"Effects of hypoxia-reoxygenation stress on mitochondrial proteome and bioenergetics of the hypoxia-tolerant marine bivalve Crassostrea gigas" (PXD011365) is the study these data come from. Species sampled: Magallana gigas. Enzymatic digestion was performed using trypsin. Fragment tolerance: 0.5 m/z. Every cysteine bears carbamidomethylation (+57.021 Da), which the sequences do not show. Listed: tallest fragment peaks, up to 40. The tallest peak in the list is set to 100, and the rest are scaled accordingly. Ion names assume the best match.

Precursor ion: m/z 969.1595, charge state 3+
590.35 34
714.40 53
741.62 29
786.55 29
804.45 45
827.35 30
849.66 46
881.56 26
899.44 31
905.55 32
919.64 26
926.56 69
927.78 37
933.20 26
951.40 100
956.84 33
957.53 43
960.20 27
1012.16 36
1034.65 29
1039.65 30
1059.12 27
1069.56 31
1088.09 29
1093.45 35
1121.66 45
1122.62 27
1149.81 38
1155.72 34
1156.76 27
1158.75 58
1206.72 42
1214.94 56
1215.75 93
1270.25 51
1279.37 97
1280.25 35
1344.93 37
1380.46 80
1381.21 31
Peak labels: 590.35 y5 | 919.64 y8 | 1034.65 y9 | 1121.66 y10 | 786.55 b7 | 741.62 b14 2+ | 849.66 b16 2+ | 1158.75 b22 2+ | 1214.94 b23 2+ | 1279.37 b24 2+ | 1344.93 b25 2+ | 1380.46 b26 2+ | 1122.62 y10 isotope
Best candidate: RTGNDLESTPIIIADTSSDESLLQMAK
Chance of being right: 0.90
Other contenders: -
Mods: none
Calculated mass: 2904.4386 Da
Precursor mass error: +6.2 ppm
Share of listed intensity explained: 35%
Neutral mass: 2904.457 Da
Stretches of unproven order: R1-E7, S8-A14, D15-T16, E20-L22